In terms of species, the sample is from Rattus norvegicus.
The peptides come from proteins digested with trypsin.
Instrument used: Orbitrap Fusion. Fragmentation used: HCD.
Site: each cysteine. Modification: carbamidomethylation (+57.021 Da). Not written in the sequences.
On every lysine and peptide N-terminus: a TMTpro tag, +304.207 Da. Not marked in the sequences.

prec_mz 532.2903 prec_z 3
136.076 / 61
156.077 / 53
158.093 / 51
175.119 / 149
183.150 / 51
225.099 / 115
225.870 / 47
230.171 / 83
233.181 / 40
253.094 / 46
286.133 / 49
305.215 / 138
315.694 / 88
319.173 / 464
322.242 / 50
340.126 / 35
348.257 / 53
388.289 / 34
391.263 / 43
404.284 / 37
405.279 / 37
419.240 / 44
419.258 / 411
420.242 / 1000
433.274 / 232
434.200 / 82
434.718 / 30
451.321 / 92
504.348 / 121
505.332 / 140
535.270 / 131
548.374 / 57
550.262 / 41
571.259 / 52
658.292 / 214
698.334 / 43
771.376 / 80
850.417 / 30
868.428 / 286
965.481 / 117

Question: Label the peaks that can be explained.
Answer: {"158.093": "y1-17", "175.119": "y1", "225.099": "int(SH)", "253.094": "int(HD)", "286.133": "y5^2", "305.215": "cleaved tag", "319.173": "y3", "340.126": "int(SHD)", "420.242": "b1", "434.200": "y4", "434.718": "y8^2", "505.332": "a2", "550.262": "int(PISHD)", "571.259": "y5", "658.292": "y6", "771.376": "y7", "850.417": "y8-18", "868.428": "y8", "965.481": "y9"}

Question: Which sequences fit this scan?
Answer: DLPPPISHDGSR, 99%

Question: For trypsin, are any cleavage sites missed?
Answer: No, none.

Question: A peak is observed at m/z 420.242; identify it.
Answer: m/z 420.242 represents b1, namely the first residue (D), charge 1+.

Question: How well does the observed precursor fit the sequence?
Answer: Taking 532.2885 as the calculated m/z, the error equals +3.5 ppm.

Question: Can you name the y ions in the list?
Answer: y1, y3, y4, y5, y6, y7, y8 and y9.